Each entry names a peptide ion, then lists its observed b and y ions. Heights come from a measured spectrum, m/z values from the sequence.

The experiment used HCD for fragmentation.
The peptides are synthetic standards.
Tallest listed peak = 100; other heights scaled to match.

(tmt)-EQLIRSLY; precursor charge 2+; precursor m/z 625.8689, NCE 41
```
- 182.081; 12 (y1)
- 295.165; 4 (y2)
- 359.213; 29 (b1)
- 435.274; 35 (b5^2)
- 478.790; 11 (b6^2)
- 487.271; 84 (b2)
- 535.332; 9 (b7^2)
- 538.298; 10 (y4)
- 600.355; 100 (b3)
- 651.382; 8 (y5)
- 713.440; 31 (b4)
- 764.466; 8 (y6)
- 892.525; 20 (y7)
```

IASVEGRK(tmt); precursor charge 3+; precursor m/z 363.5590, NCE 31
```
- 185.128; 6 (b2)
- 295.203; 12 (y3^2)
- 359.724; 4 (y4^2)
- 376.276; 7 (y1)
- 409.258; 3 (y5^2)
- 452.774; 71 (y6^2)
- 488.293; 100 (y7^2)
```

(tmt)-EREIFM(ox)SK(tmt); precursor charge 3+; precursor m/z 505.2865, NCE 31
```
- 258.161; 18 (b2^2)
- 305.675; 10 (y3^2)
- 322.682; 38 (b3^2)
- 359.213; 8 (b1)
- 376.276; 66 (y1)
- 379.224; 20 (b4^2)
- 452.758; 27 (b5^2)
- 463.308; 100 (y2)
- 500.273; 85 (y6^2)
- 515.314; 5 (b2)
- 526.276; 18 (b6^2)
- 569.792; 5 (b7^2)
- 578.323; 8 (y7^2)
- 610.343; 37 (y3)
- 644.357; 5 (b3)
- 757.412; 24 (y4)
- 870.496; 6 (y5)
- 904.509; 5 (b5)
- 1138.576; 4 (b7)
```

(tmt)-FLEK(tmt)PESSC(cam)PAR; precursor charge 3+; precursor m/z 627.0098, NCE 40
```
- 175.119; 100 (y1)
- 246.156; 3 (y2)
- 343.209; 29 (y3)
- 377.239; 66 (b1)
- 488.815; 65 (b4^2)
- 490.323; 32 (b2)
- 503.239; 10 (y4)
- 537.342; 2 (b5^2)
- 590.271; 11 (y5)
- 601.863; 30 (b6^2)
- 619.365; 48 (b3)
- 630.832; 25 (y9^2)
- 645.379; 21 (b7^2)
- 677.304; 47 (y6)
- 688.895; 26 (b8^2)
- 695.353; 14 (y10^2)
- 751.895; 26 (y11^2)
- 768.910; 19 (b9^2)
- 806.346; 9 (y7)
- 817.437; 3 (b10^2)
- 852.955; 18 (b11^2)
- 903.399; 93 (y8)
- 976.623; 3 (b4)
- 1260.657; 4 (y9)
- 1389.699; 3 (y10)
- 1502.783; 1 (y11)
```

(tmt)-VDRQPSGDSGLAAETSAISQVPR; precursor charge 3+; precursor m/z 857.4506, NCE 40
```
- 175.119; 29 (y1)
- 272.172; 60 (y2)
- 300.687; 23 (b3^2)
- 329.239; 15 (b1)
- 364.716; 9 (b4^2)
- 371.240; 13 (y3)
- 444.266; 38 (b2)
- 456.759; 4 (b6^2)
- 485.269; 4 (b7^2)
- 499.299; 9 (y4)
- 542.783; 100 (b8^2)
- 586.331; 49 (y5)
- 600.367; 21 (b3)
- 614.810; 71 (b10^2)
- 671.352; 61 (b11^2)
- 699.415; 27 (y6)
- 706.870; 55 (b12^2)
- 728.425; 7 (b4)
- 742.389; 34 (b13^2)
- 770.452; 22 (y7)
- 806.910; 29 (b14^2)
- 825.478; 4 (b5)
- 857.484; 84 (y8)
- 900.950; 10 (b16^2)
- 936.468; 3 (b17^2)
- 958.532; 54 (y9)
- 1064.043; 6 (y21^2)
- 1084.558; 27 (b8)
- 1087.574; 34 (y10)
- 1158.611; 37 (y11)
- 1228.612; 27 (b10)
- 1229.648; 37 (y12)
- 1341.696; 10 (b11)
- 1342.733; 8 (y13)
- 1399.754; 7 (y14)
- 1412.733; 6 (b12)
- 1483.770; 4 (b13)
- 1486.786; 21 (y15)
- 1842.919; 4 (y19)
```

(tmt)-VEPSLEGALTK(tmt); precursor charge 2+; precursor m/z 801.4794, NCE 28
```
- 329.239; 39 (b1)
- 376.276; 19 (y1)
- 458.281; 100 (b2)
- 477.323; 18 (y2)
- 555.334; 2 (b3)
- 572.842; 4 (y9^2)
- 590.407; 8 (y3)
- 637.364; 3 (y10^2)
- 642.366; 4 (b4)
- 718.466; 23 (y5)
- 755.450; 8 (b5)
- 847.509; 10 (y6)
- 884.493; 12 (b6)
- 941.514; 2 (b7)
- 1012.551; 5 (b8)
- 1047.625; 3 (y8)
- 1125.635; 5 (b9)
- 1144.677; 41 (y9)
- 1226.683; 3 (b10)
- 1273.720; 12 (y10)
```

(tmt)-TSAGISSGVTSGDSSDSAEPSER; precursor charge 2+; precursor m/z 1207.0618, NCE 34
```
- 175.119; 24 (y1)
- 331.218; 22 (b1)
- 418.250; 19 (b2)
- 488.246; 100 (y4)
- 489.287; 17 (b3)
- 546.308; 33 (b4)
- 617.289; 8 (y5)
- 659.393; 43 (b5)
- 688.326; 5 (y6)
- 746.425; 15 (b6)
- 775.358; 88 (y7)
- 833.457; 13 (b7)
- 890.478; 17 (b8)
- 989.547; 23 (b9)
- 1064.449; 63 (y10)
- 1090.594; 15 (b10)
- 1236.497; 10 (y12)
- 1323.530; 11 (y13)
- 1349.675; 42 (b13)
- 1424.577; 15 (y14)
- 1638.766; 16 (b16)
- 1754.731; 11 (y18)
```

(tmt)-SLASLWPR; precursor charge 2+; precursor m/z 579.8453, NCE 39
```
- 175.119; 33 (y1)
- 272.172; 39 (y2)
- 317.202; 29 (b1)
- 430.286; 22 (b2)
- 458.251; 11 (y3)
- 501.323; 26 (b3)
- 588.355; 93 (b4)
- 658.367; 12 (y5)
- 701.440; 100 (b5)
- 729.404; 19 (y6)
- 842.488; 20 (y7)
- 887.519; 28 (b6)
- 984.572; 8 (b7)
```

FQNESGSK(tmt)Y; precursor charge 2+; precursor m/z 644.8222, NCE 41
```
- 182.081; 3 (y1)
- 276.134; 48 (b2)
- 390.177; 8 (b3)
- 519.220; 2 (b4)
- 539.339; 39 (y2)
- 626.371; 33 (y3)
- 683.393; 72 (y4)
- 770.425; 100 (y5)
- 899.467; 27 (y6)
- 1013.510; 44 (y7)
```

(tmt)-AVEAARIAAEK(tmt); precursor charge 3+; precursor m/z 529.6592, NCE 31
```
- 288.681; 5 (y3^2)
- 301.207; 20 (b1)
- 324.200; 4 (y4^2)
- 376.276; 49 (y1)
- 400.276; 16 (b2)
- 414.250; 100 (b6^2)
- 470.793; 13 (b7^2)
- 494.311; 6 (y7^2)
- 505.318; 49 (y2)
- 506.311; 30 (b8^2)
- 541.830; 14 (b9^2)
- 576.355; 67 (y3)
- 594.351; 24 (y9^2)
- 600.355; 36 (b4)
- 606.351; 46 (b10^2)
- 643.885; 52 (y10^2)
- 647.393; 65 (y4)
- 671.393; 17 (b5)
- 760.477; 42 (y5)
```

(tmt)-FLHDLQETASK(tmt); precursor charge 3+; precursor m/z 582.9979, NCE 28
```
- 267.676; 1 (y3^2)
- 314.194; 11 (b3^2)
- 318.200; 2 (y4^2)
- 371.708; 92 (b4^2)
- 376.276; 25 (y1)
- 377.239; 1 (b1)
- 428.250; 54 (b5^2)
- 446.750; 6 (y6^2)
- 463.308; 90 (y2)
- 490.323; 10 (b2)
- 492.279; 100 (b6^2)
- 503.293; 1 (y7^2)
- 534.345; 62 (y3)
- 556.801; 93 (b7^2)
- 607.324; 30 (b8^2)
- 627.382; 10 (b3)
- 629.335; 1 (y9^2)
- 635.393; 68 (y4)
- 642.843; 13 (b9^2)
- 686.359; 4 (b10^2)
- 742.409; 17 (b4)
- 764.435; 40 (y5)
- 855.493; 18 (b5)
- 892.494; 12 (y6)
- 983.551; 3 (b6)
- 1005.578; 2 (y7)
- 1112.594; 1 (b7)
```